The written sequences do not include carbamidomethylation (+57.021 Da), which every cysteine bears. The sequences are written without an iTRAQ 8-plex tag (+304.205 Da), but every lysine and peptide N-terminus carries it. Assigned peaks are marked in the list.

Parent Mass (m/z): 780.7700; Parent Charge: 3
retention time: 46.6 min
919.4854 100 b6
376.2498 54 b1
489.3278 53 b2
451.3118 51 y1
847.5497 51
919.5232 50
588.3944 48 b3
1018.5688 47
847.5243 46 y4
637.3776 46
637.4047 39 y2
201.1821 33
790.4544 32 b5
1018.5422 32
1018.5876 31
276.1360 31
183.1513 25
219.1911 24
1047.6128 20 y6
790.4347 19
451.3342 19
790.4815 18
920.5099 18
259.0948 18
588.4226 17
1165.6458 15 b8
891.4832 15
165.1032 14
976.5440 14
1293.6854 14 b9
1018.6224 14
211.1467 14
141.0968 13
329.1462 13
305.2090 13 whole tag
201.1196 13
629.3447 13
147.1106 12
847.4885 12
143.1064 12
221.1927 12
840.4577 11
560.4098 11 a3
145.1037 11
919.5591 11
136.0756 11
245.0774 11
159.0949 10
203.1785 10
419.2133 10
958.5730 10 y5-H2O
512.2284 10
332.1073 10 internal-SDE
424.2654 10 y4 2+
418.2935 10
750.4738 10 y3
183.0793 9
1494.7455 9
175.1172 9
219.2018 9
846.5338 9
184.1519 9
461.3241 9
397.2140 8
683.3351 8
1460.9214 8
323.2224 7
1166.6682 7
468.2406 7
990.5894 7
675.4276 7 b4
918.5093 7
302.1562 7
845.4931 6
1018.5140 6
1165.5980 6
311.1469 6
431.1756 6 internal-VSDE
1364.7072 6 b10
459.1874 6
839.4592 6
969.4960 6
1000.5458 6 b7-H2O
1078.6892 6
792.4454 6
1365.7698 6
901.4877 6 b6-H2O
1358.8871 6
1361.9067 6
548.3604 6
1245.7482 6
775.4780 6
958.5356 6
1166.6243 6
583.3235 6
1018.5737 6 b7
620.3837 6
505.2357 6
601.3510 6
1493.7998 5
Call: ALVSDEVFQAEPIWK
Confidence: very high, 99%
Chemical formula: C95[13C]14H170N24[15N]2O30
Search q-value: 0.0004
Precursor neutral mass: 2339.288 Da

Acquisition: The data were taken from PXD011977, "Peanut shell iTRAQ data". Sample: Arachis hypogaea. Sample details: run type: fraction series; material: shell; extract: high-pH reversed-phase peptide fraction; itraq channels: mixed treatment conditions. Enzyme used for proteolysis: trypsin. The instrument in this experiment was TripleTOF 5600.